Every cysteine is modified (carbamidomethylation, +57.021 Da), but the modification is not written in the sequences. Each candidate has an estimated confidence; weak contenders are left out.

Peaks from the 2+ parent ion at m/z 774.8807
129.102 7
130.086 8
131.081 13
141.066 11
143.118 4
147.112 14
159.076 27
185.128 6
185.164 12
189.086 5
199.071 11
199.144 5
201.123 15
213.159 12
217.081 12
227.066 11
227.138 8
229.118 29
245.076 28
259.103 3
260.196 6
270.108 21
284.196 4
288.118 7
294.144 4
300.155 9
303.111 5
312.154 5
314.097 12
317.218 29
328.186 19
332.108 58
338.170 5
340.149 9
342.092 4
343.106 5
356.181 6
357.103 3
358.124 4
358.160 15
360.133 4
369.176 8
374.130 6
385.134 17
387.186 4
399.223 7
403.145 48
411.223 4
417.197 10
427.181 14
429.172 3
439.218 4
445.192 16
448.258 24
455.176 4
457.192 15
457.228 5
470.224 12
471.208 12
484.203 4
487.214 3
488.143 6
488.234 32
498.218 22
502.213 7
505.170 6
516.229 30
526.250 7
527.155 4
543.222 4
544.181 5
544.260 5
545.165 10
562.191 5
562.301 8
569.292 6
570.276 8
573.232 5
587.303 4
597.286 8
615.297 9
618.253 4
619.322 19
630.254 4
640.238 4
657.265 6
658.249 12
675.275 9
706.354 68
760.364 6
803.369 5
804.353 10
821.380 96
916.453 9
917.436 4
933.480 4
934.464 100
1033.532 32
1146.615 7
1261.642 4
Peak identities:
* 129.102 = y1-H2O
* 130.086 = y1-NH3
* 131.081 = a2
* 141.066 = b2-H2O
* 147.112 = y1
* 159.076 = b2
* 185.164 = internal LV-CO
* 189.086 = internal SE-CO
* 199.071 = internal SE-H2O
* 201.123 = internal DL-CO
* 213.159 = internal LV
* 217.081 = internal SE
* 227.066 = internal ED-H2O
* 229.118 = internal DL
* 245.076 = internal ED
* 259.103 = internal SGN
* 260.196 = y2
* 270.108 = b3-H2O
* 288.118 = b3
* 303.111 = internal GNM
* 314.097 = internal SED-H2O
* 317.218 = y3
* 328.186 = internal DLV
* 332.108 = internal SED
* 340.149 = internal EDL-H2O
* 358.160 = internal EDL
* 360.133 = internal GNMG
* 374.130 = internal N[+0.9840]SGN
* 385.134 = b4-H2O
* 403.145 = b4
* 445.192 = internal SEDL
* 448.258 = y4
* 457.228 = internal EDLV
* 488.234 = a5
* 498.218 = b5-H2O
* 516.229 = b5
* 562.301 = y5
* 587.303 = a6
* 597.286 = b6-H2O
* 615.297 = b6
* 619.322 = y6
* 706.354 = y7
* 803.369 = y8-H2O
* 804.353 = y8-NH3
* 821.380 = y8
* 916.453 = y9-H2O
* 917.436 = y9-NH3
* 934.464 = y9
* 1033.532 = y10
* 1146.615 = y11
* 1261.642 = y12
First choice: ASEDLVIN[+0.9840]SGNMGIK (99%)
Mods: deamidation on N8
Chemical formula: C64H109N17O25S
Precursor mass error: -2.1 ppm
Intensity explained: 76%
Bond coverage: 13 of 14
Neutral mass: 1547.747 Da
Residues whose order the peaks leave open: A1-S2

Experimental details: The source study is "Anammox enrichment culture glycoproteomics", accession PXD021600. The study's record names Candidatus Kuenenia stuttgartensis and Candidatus Brocadia sapporoensis. The sample: material: enrichment culture biomass. Digest: trypsin. The measurements used Q Exactive as the mass spectrometer and HCD for fragmentation.